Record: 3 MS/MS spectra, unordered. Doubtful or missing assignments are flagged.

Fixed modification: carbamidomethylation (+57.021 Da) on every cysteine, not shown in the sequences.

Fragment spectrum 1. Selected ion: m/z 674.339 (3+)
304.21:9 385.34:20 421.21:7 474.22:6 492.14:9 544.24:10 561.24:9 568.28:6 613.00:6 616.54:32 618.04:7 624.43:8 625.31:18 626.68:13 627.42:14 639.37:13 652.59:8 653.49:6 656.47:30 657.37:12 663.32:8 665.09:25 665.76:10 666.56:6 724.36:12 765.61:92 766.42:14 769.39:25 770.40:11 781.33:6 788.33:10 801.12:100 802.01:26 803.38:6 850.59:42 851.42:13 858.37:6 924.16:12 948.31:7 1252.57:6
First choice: no reliable match
Neutral mass: 2019.995 Da

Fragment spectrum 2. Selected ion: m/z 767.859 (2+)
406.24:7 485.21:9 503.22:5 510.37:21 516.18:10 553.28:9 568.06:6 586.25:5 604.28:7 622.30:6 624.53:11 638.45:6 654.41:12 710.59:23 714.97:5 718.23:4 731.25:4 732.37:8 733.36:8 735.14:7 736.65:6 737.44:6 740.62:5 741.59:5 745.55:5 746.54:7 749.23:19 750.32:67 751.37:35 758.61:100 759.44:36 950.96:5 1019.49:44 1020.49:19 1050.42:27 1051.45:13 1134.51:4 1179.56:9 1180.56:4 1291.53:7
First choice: GQGIEPESSGGYTPR 0.35
Neutral mass: 1533.703 Da
Assigned peaks: {"485.21": "b5", "737.44": "y7", "758.61": "precursor-H2O(2+)", "1050.42": "y10", "1051.45": "y10 isotope", "1134.51": "a12", "1179.56": "y11", "1180.56": "y11 isotope"}

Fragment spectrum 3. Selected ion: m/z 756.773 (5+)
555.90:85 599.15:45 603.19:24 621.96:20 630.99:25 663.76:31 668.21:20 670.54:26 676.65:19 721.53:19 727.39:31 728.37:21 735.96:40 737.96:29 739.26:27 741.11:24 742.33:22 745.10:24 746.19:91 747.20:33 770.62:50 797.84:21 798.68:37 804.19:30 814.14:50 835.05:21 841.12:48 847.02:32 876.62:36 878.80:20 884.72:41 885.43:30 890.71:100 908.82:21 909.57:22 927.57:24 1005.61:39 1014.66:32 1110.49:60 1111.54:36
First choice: not identified
Neutral mass: 3778.829 Da

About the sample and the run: Species of origin: Magallana gigas. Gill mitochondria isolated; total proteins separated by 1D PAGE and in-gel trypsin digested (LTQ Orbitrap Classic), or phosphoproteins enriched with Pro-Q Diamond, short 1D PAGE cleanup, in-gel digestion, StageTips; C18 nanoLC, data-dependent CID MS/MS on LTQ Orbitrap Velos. The sample: material: gill mitochondria; extract: phosphoprotein-enriched mitochondrial proteins. The enzyme used for digestion was trypsin. The fragment scans are low resolution (about ±0.5 m/z).